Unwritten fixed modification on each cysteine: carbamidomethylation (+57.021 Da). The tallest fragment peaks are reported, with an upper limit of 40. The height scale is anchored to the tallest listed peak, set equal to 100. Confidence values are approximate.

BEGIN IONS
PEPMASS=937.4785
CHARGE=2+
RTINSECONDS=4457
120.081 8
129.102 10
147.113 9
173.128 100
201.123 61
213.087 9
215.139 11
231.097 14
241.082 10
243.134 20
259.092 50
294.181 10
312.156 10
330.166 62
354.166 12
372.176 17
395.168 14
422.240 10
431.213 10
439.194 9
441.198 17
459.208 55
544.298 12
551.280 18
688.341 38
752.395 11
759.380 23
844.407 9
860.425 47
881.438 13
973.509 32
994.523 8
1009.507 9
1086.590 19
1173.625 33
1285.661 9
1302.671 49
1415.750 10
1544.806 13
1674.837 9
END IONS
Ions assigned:
147.113 → y1
294.181 → y2
422.240 → y3
551.280 → y4
688.341 → y5
759.380 → y6
860.425 → y7
973.509 → y8
1086.590 → y9
1173.625 → y10
1302.671 → y11
1415.750 → y12
1544.806 → y13
201.123 → b2
330.166 → b3
459.208 → b4
129.102 → y1-H2O
312.156 → b3-H2O
441.198 → b4-H2O
173.128 → a2
431.213 → a4
215.139 → internal IT
231.097 → internal EE-CO
241.082 → internal EE-H2O
243.134 → internal IE
259.092 → internal EE
354.166 → internal IEE-H2O
372.176 → internal IEE
395.168 → internal HEQ
439.194 → internal TAHE
120.081 → imm F
Peptide call: SIEEIQ(deam)SLITAHEQFK
Est. probability: 99%
Elemental formula: C83H132N20O29 | Calculated mass: 1872.9469 Da | Mass error: -2.4 ppm | Bond coverage: 14 of 15 | Taxon: Homo sapiens | Precursor neutral mass: 1872.942 Da

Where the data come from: The sample comes from Homo sapiens. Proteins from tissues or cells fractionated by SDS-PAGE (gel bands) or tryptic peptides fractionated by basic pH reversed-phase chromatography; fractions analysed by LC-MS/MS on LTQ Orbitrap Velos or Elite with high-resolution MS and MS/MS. Fragmentation type: HCD.